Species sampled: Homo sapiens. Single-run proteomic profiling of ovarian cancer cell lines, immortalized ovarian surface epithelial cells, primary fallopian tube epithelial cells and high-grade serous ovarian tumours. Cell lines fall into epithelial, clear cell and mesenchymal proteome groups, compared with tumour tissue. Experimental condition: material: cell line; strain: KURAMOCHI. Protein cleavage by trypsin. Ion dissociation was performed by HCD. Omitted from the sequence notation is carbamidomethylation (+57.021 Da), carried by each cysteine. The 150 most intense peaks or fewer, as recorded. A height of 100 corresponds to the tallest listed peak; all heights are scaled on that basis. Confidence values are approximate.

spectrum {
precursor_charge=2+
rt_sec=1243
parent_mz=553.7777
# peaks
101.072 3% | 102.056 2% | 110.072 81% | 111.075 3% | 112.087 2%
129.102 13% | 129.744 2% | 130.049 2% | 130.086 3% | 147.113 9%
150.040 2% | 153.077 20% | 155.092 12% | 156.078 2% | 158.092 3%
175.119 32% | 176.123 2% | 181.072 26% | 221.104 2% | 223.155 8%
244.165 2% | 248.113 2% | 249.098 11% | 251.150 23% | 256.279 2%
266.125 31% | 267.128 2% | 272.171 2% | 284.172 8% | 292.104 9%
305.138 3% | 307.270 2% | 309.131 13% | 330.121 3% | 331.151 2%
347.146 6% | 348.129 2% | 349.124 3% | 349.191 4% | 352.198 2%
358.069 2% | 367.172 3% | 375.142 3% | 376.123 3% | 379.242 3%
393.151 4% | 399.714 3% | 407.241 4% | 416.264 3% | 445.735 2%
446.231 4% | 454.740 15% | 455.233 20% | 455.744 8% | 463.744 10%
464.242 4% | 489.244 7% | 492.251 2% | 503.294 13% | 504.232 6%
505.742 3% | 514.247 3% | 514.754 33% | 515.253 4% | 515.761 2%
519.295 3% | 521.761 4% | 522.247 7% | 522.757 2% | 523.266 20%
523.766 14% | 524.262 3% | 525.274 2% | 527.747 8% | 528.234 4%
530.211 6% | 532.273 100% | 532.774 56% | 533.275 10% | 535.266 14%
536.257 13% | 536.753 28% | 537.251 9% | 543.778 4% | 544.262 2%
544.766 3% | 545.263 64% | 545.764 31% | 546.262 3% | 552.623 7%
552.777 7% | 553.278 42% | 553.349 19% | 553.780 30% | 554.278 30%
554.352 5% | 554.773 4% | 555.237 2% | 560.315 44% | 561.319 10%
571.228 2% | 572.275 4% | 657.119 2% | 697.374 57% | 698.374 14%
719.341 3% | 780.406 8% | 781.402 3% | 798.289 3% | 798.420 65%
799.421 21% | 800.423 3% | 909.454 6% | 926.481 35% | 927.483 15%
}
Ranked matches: {"[+43.0058]-HQTHGSQLR": 0.99}
Calculated monoisotopic mass: 1105.5377 Da | Matched intensity: 52%
Identified fragments: 110.072 imm(H), 798.420 y7, 545.263 precursor-NH3++, 697.374 y6, 560.315 y5, 926.481 y8, 175.119 y1, 545.764 precursor-NH3++ isotope, 554.278 precursor++ isotope, 553.780 precursor++, 181.072 b1, 799.421 y7 isotope, 455.233 y8-NH3++, 153.077 a1, 454.740 y8-H2O++, 927.483 y8 isotope, 698.374 y6 isotope, 503.294 y4, 309.131 b2, 561.319 y5 isotope, 463.744 y8++, 292.104 b2-NH3, 780.406 y7-H2O, 909.454 y8-NH3, 530.211 b4-NH3, 349.191 y6++, 393.151 b3-NH3, 464.242 y8++ isotope, 158.092 y1-NH3, 101.072 imm(Q), 416.264 y3, 546.262 precursor-NH3++ 2nd isotope, 544.766 precursor-H2O++, 111.075 imm(H) isotope, 800.423 y7 2nd isotope, 399.714 y7++, 367.172 internal-QTH, 112.087 imm(R-NH3), 176.123 y1 isotope